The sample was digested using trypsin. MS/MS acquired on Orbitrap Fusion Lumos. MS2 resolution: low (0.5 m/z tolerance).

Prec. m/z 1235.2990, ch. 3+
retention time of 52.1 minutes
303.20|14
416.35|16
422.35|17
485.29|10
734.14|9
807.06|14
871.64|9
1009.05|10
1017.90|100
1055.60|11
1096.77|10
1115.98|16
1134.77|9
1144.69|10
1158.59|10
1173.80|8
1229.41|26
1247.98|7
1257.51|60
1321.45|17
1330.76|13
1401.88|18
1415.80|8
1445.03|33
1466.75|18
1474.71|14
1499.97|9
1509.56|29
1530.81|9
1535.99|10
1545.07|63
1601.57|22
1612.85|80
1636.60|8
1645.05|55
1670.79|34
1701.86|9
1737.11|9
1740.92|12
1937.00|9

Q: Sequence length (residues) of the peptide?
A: The peptide has 35 residues.

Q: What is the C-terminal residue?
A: R, arginine.

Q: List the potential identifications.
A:
1. AC[Carbamidomethyl]ALSIAESC[Carbamidomethyl]KPGEPVPPVKPNAGEESVANLDKLR (almost certain, 99%)

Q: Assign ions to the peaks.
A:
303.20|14 b3
416.35|16 y3
422.35|17 n/a
485.29|10 b5-H2O
734.14|9 n/a
807.06|14 y15^2+
871.64|9 n/a
1009.05|10 n/a
1017.90|100 y19^2+
1055.60|11 n/a
1096.77|10 n/a
1115.98|16 y21^2+
1134.77|9 y32^3+
1144.69|10 y10
1158.59|10 y33^3+
1173.80|8 n/a
1229.41|26 prec-H2O^3+
1247.98|7 y24-H2O^2+
1257.51|60 y24^2+
1321.45|17 y25^2+
1330.76|13 y12
1401.88|18 y13
1415.80|8 n/a
1445.03|33 y27^2+
1466.75|18 n/a
1474.71|14 b14
1499.97|9 n/a
1509.56|29 y28^2+
1530.81|9 b30^2+
1535.99|10 y29-H2O^2+
1545.07|63 y29^2+
1601.57|22 y30^2+
1612.85|80 y15
1636.60|8 n/a
1645.05|55 y31^2+ or b32^2+
1670.79|34 b16
1701.86|9 y32^2+
1737.11|9 y33^2+
1740.92|12 y16
1937.00|9 y18

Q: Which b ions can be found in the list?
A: b3, b14, b16 and b30.

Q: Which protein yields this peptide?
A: Succinate dehydrogenase [ubiquinone] flavoprotein subunit, mitochondrial (SDHA, A0A6J0VEE9), residues 463 to 497.

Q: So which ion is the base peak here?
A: The m/z 1017.90 peak is y19^2+, meaning the last 19 residues (PPVKPNAGEESVANLDKLR), charge 2+.

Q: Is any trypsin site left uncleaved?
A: Yes; the enzyme missed 1, after K33.